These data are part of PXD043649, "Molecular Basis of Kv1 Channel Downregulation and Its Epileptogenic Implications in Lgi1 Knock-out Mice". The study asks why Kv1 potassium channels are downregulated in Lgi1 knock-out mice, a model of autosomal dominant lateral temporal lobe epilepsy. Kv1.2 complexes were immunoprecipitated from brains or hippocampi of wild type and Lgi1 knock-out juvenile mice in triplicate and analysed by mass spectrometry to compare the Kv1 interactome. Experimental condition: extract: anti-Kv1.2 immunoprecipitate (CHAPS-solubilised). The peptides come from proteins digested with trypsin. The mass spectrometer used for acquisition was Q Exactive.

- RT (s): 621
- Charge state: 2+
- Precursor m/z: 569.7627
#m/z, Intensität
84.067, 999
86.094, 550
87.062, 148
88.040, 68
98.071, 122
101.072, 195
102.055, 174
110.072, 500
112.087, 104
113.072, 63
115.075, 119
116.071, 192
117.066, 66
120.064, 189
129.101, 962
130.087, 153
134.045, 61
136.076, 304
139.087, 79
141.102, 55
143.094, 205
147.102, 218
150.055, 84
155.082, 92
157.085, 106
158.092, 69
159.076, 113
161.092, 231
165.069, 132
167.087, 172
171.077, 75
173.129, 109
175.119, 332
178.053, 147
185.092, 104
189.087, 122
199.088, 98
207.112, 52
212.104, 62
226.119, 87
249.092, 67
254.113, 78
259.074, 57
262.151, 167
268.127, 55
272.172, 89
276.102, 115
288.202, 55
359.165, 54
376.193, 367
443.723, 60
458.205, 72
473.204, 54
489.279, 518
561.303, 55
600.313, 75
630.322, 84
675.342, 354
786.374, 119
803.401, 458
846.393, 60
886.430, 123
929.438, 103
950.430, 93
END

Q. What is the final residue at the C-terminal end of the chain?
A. Arginine, written R.

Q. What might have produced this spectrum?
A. STM[+15.9949]QE[+57.0215]LNSR (90%)

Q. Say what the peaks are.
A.
m/z 101.072: immonium Q
m/z 112.087: immonium R-17
m/z 158.092: y1-17
m/z 161.092: a2
m/z 171.077: b2-18
m/z 175.119: y1
m/z 189.087: b2
m/z 262.151: y2
m/z 359.165: y3-17
m/z 376.193: y3
m/z 489.279: y4
m/z 675.342: y5
m/z 786.374: y6-17
m/z 803.401: y6
m/z 950.430: y7

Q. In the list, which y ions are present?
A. y1, y2, y3, y4, y5, y6 and y7.

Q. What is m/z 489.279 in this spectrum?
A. m/z 489.279 is due to y4, that is, the last 4 residues (LNSR), charge 1+.

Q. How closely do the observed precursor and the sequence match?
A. Theoretical m/z 569.7615; mass error +2.1 ppm.